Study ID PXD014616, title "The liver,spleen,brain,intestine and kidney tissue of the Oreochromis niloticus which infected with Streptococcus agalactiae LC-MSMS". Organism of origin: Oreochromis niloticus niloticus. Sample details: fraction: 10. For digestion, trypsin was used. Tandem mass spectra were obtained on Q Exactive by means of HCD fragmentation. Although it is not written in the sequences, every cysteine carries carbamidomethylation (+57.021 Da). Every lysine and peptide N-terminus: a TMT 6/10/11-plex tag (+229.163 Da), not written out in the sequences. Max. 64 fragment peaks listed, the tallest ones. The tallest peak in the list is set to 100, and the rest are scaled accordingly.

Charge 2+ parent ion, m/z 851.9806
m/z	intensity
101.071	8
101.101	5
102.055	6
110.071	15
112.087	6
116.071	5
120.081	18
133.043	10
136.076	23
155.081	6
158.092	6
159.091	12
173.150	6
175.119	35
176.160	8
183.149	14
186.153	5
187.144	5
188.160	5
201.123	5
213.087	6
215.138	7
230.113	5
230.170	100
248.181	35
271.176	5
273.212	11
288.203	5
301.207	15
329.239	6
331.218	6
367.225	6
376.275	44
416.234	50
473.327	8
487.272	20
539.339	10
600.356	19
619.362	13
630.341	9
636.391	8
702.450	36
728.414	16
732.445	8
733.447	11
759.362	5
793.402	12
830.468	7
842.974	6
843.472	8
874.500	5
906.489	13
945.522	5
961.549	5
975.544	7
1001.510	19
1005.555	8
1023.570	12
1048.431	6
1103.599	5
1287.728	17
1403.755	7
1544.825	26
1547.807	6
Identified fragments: 175.119: y1 +R, 288.203: y2 +L, 702.450: y6, 874.500: y8 +GD, 975.544: y9 +T, 1103.599: y10 +Q, 1287.728: y12 +AL, 301.207: b1 +A, 416.234: b2 +D, 487.272: b3 +A, 600.356: b4 +L, 728.414: b5 +Q, 1001.510: b8 +TGD, 158.092: y1-NH3, 271.176: y2-NH3, 273.212: a1, 842.974: prec-H2O(2+), 843.472: prec-NH3(2+), 101.071: imm. Q, 112.087: imm. R-NH3, 230.170: cleaved tag
Interpretation: ADALQTGDLSLTLR (very high, 99%)
PTMs: only the fixed ones
Theoretical neutral mass: 1701.9464 Da
Error: +0.1 ppm
Bonds covered: 9 of 13